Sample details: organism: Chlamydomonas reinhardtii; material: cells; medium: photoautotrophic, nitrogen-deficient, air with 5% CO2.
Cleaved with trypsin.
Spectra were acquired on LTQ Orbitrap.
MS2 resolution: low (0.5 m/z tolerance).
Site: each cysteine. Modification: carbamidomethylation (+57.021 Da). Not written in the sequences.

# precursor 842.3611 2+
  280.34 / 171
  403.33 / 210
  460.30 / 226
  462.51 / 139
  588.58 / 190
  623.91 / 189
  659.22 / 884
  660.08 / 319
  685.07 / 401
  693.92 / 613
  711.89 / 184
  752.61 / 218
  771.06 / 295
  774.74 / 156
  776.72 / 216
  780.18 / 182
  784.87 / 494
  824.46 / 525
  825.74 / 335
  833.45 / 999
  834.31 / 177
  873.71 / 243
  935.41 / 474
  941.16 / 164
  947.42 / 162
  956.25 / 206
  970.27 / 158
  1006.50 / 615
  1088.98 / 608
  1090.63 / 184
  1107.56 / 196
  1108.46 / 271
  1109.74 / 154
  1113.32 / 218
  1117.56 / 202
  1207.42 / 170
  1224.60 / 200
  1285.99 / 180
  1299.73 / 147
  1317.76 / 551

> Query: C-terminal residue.
Arginine (R)

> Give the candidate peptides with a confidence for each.
AQS[+79.9663]PLTAEM[+15.9949]AGAGGGGGR (prob. 0.99)

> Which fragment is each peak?
y5 (403.33), y6 (460.30), y8 (588.58), y9 (659.22), y9 isotope (660.08), y16-H3PO4++ (693.92), p-H2O++ (833.45), y11 (935.41), y12 (1006.50), y13 (1107.56), b12-NH3 (1207.42), b12 (1224.60), y15-H2O (1299.73), y15 (1317.76)

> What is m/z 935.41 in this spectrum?
m/z 935.41 is labelled y11, which refers to the last 11 residues (EMAGAGGGGGR), charge 1+.

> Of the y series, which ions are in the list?
y5, y6, y8, y9, y11, y12, y13 and y15.

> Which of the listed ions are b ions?
b12.